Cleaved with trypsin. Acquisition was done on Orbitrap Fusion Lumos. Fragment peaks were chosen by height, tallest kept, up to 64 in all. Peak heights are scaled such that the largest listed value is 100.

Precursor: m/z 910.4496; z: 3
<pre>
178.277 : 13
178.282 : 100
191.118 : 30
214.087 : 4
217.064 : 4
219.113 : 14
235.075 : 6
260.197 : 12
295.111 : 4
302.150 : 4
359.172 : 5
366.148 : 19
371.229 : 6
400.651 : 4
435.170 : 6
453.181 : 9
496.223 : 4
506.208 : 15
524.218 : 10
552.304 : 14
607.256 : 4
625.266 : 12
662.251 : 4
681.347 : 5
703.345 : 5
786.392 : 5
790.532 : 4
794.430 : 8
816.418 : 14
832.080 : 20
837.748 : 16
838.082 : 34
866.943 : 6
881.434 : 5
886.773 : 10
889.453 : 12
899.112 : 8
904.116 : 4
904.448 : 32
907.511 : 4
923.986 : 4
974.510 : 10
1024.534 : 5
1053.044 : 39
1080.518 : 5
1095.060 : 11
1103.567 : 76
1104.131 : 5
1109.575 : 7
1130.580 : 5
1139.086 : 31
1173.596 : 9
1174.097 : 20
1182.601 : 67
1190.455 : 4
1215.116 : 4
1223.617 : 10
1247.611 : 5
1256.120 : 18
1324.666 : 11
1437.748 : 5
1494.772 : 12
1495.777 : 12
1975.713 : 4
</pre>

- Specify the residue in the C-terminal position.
  Residue: lysine (K).

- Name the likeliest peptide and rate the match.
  {"AFM[Oxidation]SATGTTLTHGLTNSDLLEYEIK": "99%"}

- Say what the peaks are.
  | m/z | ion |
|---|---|
| 260.197 | y2 |
| 552.304 | y4 |
| 681.347 | y5 |
| 794.430 | y6 |
| 907.511 | y7 |
| 1109.575 | y9 |
| 1223.617 | y10 |
| 1324.666 | y11 |
| 1437.748 | y12 |
| 1494.772 | y13 |
| 816.418 | y14++ |
| 866.943 | y15++ |
| 1024.534 | y18++ |
| 1053.044 | y19++ |
| 1103.567 | y20++ |
| 1139.086 | y21++ |
| 1182.601 | y22++ |
| 1256.120 | y23++ |
| 837.748 | y23+++ |
| 886.773 | y24+++ |
| 219.113 | b2 |
| 366.148 | b3 |
| 453.181 | b4 |
| 524.218 | b5 |
| 625.266 | b6 |
| 703.345 | b14++ |
| 371.229 | y3-H2O |
| 1095.060 | y20-NH3++ |
| 1130.580 | y21-NH3++ |
| 1173.596 | y22-H2O++ |
| 1174.097 | y22-NH3++ |
| 1247.611 | y23-NH3++ |
| 302.150 | b3-CH4SO |
| 435.170 | b4-H2O |
| 506.208 | b5-H2O |
| 607.256 | b6-H2O |
| 191.118 | a2 |
| 496.223 | a5 |
| 904.448 | precursor-H2O+++ |
| 217.064 | internal M[Oxidation]S-H2O |
| 235.075 | internal M[Oxidation]S |
| 295.111 | internal FM[Oxidation] |
| 838.082 | y23+++ isotope |
| 1495.777 | y13 isotope |